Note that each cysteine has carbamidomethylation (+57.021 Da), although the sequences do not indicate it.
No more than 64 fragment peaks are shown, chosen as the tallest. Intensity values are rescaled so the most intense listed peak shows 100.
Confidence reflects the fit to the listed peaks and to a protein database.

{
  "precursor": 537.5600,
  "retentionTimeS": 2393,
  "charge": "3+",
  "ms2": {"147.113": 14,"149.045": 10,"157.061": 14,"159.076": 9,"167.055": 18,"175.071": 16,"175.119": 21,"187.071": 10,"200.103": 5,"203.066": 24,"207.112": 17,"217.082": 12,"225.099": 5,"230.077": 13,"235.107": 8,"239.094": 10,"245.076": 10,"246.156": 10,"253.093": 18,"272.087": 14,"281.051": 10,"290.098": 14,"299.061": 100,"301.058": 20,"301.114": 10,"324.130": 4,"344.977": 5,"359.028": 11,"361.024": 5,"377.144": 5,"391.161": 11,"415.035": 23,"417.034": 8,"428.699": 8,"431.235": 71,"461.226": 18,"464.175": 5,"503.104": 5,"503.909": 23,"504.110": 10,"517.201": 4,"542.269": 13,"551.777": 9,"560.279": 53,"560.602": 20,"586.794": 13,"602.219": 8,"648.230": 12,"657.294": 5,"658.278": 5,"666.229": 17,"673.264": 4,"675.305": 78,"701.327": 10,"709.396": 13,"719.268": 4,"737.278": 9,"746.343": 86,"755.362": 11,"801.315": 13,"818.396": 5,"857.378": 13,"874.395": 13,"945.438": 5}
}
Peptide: SDSFGGDAQADEGQAR, firm
Mods: none | Formula: C63H95N21O29 | From protein: DNA replication licensing factor MCM5 (MCM5, P33992) | Protein positions: 12-27 | Taxon: Homo sapiens | Precursor neutral mass: 1609.658 Da | Order taken from the database: S1-D2, F4-D7, G13-Q14
Annotation: {"DA-CO internal": 159.08, "a2": 175.07, "y1": 175.12, "DA internal": 187.07, "AQ internal": 200.10, "b2": 203.07, "SF-CO internal": 207.11, "DE-CO internal": 217.08, "GGD internal": 230.08, "SF internal": 235.11, "DE internal": 245.08, "y2": 246.16, "b3-H2O": 272.09, "b3": 290.10, "GGDA internal": 301.11, "FGGD internal": 377.14, "y8-H2O^2": 428.70, "y4": 431.24, "y5-H2O": 542.27, "y5": 560.28, "b7-H2O": 648.23, "y6-H2O": 657.29, "y6-NH3": 658.28, "b7": 666.23, "y6": 675.31, "b8-H2O": 719.27, "b8": 737.28, "y7": 746.34, "y8-NH3": 857.38, "y8": 874.40, "y9": 945.44}

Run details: The sample was prepared from Homo sapiens. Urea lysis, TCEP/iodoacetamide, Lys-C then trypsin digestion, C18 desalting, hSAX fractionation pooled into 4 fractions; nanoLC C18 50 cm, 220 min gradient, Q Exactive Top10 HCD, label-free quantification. The sample: strain: NB4; material: cells; medium: RPMI-1640; method: label-free nanoLC-MS/MS, Q Exactive, Top10 HCD. The fragmentation method was HCD.